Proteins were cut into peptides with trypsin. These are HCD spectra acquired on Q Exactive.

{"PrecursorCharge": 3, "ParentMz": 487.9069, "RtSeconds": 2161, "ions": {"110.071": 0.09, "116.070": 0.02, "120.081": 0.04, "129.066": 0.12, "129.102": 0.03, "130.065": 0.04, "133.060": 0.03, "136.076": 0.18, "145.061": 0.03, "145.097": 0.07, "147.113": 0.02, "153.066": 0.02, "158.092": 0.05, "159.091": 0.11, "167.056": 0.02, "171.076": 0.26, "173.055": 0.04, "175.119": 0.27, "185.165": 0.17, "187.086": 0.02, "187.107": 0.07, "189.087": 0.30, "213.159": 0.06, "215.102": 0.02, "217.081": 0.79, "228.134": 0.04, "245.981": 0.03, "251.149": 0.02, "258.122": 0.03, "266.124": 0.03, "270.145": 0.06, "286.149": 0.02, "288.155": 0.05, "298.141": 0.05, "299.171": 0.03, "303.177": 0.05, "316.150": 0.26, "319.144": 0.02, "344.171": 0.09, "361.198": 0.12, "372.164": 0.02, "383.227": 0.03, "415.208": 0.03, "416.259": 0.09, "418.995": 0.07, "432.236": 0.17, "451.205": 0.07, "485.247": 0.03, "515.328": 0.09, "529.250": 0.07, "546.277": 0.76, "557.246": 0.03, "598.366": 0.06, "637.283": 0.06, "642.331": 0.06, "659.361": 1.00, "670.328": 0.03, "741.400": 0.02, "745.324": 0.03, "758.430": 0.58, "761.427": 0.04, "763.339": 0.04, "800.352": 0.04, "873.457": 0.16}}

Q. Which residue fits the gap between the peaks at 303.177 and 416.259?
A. The residue matching the gap of 113.082 is leucine or isoleucine (L/I), residue mass 113.084.

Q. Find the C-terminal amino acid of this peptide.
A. Arginine (R)

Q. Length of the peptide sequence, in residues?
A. 12 residues.

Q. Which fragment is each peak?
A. [(175.119, "y(1)"), (303.177, "y(3)"), (416.259, "y(4)"), (515.328, "y(5)"), (266.124, "b(2)"), (451.205, "b(4)"), (637.283, "b(5)"), (319.144, "b(5) 2+"), (800.352, "b(6)"), (158.092, "y(1)-NH3"), (286.149, "y(3)-NH3"), (598.366, "y(6)-CH4SO"), (761.427, "y(7)-CH4SO"), (110.071, "H immonium"), (136.076, "Y immonium"), (159.091, "W immonium")]

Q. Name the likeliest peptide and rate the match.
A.
#1 HQNAWYM[+15.9949]VLGAR: 0.99